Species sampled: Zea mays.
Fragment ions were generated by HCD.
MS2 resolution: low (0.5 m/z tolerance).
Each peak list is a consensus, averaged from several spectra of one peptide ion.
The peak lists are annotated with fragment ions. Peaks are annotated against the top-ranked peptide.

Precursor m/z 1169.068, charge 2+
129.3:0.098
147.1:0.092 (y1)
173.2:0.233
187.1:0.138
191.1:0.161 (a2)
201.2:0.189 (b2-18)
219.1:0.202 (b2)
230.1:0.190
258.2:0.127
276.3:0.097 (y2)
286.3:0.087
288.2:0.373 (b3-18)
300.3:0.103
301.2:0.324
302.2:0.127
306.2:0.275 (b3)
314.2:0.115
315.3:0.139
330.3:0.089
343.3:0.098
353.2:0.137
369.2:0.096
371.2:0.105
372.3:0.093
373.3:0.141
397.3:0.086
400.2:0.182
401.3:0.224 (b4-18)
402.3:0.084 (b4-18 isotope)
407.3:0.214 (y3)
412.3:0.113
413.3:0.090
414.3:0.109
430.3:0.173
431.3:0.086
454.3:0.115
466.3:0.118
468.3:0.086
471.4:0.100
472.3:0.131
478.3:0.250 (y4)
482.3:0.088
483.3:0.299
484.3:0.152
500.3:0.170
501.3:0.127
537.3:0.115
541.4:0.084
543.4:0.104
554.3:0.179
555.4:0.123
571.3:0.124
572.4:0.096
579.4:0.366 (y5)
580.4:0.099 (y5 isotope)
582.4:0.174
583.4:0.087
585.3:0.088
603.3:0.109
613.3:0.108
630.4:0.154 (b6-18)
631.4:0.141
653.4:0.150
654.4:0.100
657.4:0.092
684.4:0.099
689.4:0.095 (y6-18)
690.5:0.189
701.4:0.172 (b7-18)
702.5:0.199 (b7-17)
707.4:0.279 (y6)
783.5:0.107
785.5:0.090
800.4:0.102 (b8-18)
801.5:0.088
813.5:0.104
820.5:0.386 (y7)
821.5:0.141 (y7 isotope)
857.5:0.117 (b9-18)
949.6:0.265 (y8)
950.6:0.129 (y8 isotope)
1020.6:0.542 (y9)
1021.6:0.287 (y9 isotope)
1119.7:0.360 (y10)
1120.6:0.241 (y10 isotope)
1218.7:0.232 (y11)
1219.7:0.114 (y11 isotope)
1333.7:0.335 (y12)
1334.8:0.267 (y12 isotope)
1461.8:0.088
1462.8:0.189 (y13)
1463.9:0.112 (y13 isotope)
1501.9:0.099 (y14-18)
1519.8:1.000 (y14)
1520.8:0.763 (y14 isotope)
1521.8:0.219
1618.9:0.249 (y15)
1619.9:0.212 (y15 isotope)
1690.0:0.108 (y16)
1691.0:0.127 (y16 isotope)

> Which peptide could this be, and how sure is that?
AFSINDAVGEDVVAELQTAMEK 99%